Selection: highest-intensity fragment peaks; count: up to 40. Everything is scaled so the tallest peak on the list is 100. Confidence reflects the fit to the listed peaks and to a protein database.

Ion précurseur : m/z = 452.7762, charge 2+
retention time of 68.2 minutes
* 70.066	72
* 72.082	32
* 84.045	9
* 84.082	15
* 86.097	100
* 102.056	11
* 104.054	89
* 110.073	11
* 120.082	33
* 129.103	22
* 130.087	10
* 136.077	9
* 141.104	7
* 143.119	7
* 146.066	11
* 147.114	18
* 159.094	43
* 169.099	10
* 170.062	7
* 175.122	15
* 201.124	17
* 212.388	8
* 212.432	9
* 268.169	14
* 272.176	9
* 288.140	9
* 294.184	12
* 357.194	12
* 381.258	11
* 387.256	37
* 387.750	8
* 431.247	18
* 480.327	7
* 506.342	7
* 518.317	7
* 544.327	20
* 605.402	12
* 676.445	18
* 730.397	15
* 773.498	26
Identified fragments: 147.114 = y1; 294.184 = y2; 506.342 = y4; 605.402 = y5; 676.445 = y6; 773.498 = y7; 387.256 = y7²⁺; 129.103 = y1-H2O; 130.087 = y1-NH3; 141.104 = internal-PA-CO; 169.099 = internal-PA; 268.169 = internal-PAV; 70.066 = imm P; 72.082 = imm V; 84.082 = imm K-NH3; 86.097 = imm L/I; 104.054 = imm M; 120.082 = imm F
Top hit: MPAVLVFK [99%]
Mods: none; Molecular formula: C44H73N9O9S; Mass error: +14.0 ppm; Intensity explained: 66%; Bonds covered: 6 of 7; Species: Homo sapiens; Stretches of unproven order: L5-V6

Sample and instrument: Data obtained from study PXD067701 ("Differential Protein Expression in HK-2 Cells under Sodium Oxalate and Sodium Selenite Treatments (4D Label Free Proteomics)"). Sample: Homo sapiens. Conditions of this sample: strain: HK-2; material: cells. Protease used: trypsin. Instrument = Q Exactive; fragmentation = HCD.